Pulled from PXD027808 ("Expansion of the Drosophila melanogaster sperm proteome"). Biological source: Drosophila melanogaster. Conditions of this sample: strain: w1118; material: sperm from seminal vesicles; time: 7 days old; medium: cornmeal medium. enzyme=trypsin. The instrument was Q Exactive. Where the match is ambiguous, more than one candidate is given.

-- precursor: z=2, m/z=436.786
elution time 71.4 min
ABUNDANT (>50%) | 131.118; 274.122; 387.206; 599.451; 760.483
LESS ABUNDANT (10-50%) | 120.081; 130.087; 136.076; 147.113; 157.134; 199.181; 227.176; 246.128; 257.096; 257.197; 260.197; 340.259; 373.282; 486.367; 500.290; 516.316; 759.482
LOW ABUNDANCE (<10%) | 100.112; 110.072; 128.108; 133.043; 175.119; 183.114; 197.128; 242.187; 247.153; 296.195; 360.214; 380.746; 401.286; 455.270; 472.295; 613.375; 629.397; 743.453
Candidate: LC[+57.0215]LILLK
Estimated confidence: 99%
Mods: carbamidomethylation on C2
Monoisotopic mass: 871.5565 Da
Bond coverage: 6 of 6
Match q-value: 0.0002
Observed mass: 871.557 Da
Order taken from the database: none
Annotated peaks: {"147.11": "y1 +K", "260.20": "y2 +L", "373.28": "y3 +L", "486.37": "y4 +I", "599.45": "y5 +L", "759.48": "y6 +C[+57.0215]", "274.12": "b2 +LC[+57.0215]", "387.21": "b3 +L", "500.29": "b4 +I", "613.38": "b5 +L", "130.09": "y1-NH3", "242.19": "y2-H2O", "246.13": "a2", "472.30": "a4", "199.18": "int(LI-CO)", "227.18": "int(LI)", "340.26": "int(LIL)", "133.04": "Imm-C(cam)"}